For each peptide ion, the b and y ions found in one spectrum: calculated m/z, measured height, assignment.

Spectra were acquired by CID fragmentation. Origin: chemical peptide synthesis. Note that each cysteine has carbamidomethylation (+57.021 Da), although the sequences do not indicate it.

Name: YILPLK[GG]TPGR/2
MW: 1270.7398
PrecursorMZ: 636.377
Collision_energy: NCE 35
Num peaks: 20
277.155 30 b2
329.193 7 y3
390.239 18 b3
393.235 1 y6^2
430.241 12 y4
441.761 100 y7^2
472.284 18 b7^2
487.292 3 b4
498.303 81 y8^2
520.811 4 b8^2
549.321 3 b9^2
554.846 7 y9^2
600.376 11 b5
672.379 10 y5
785.463 4 y6
842.513 6 b6
882.516 74 y7
943.561 9 b7
995.600 11 y8
1097.635 2 b9

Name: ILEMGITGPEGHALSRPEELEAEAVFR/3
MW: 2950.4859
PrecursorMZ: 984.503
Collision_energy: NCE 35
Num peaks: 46
311.171 1 y5^2
356.218 3 b3
411.211 1 y7^2
487.258 1 b4
492.293 3 y4
544.280 3 b5
645.322 3 y11^2
657.364 6 b6
692.373 3 y6
710.369 2 b14^2
723.373 3 y12^2
753.885 2 b15^2
758.412 4 b7
766.889 10 y13^2
815.433 3 b8
821.415 1 y7
823.431 6 y14^2
831.935 8 b16^2
858.949 7 y15^2
880.462 2 b17^2
912.486 2 b9
927.479 2 y16^2
934.499 4 y8
944.983 4 b18^2
955.990 18 y17^2
1009.504 1 b19^2
1020.511 2 y18^2
1041.529 1 b10
1063.542 2 y9
1066.046 5 b20^2
1069.037 35 y19^2
1097.548 82 y20^2
1098.550 23 b11
1130.568 3 b21^2
1148.072 100 y21^2
1204.614 11 y22^2
1230.607 1 b23^2
1233.125 39 y23^2
1235.609 2 b12
1266.126 2 b24^2
1289.637 5 y11
1298.645 16 y24^2
1306.646 3 b13
1315.660 2 b25^2
1363.166 16 y25^2
1419.730 3 b14

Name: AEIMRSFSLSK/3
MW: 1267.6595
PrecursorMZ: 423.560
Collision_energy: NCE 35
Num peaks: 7
201.087 10 b2
314.171 1 b3
412.735 2 y7^2
434.261 2 y4
478.255 14 y8^2
534.797 100 y9^2
599.318 7 y10^2

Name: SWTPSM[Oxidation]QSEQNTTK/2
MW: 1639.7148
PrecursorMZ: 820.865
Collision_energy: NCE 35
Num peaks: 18
274.119 3 b2
349.208 1 y3
375.166 4 b3
463.251 2 y4
541.743 1 y9^2
585.259 1 y10^2
591.310 3 y5
633.785 100 y11^2
684.309 74 y12^2
720.352 2 y6
777.349 2 y13^2
807.384 3 y7
935.443 3 y8
1082.478 1 y9
1169.510 2 y10
1178.478 1 b10
1266.563 28 y11
1367.611 4 y12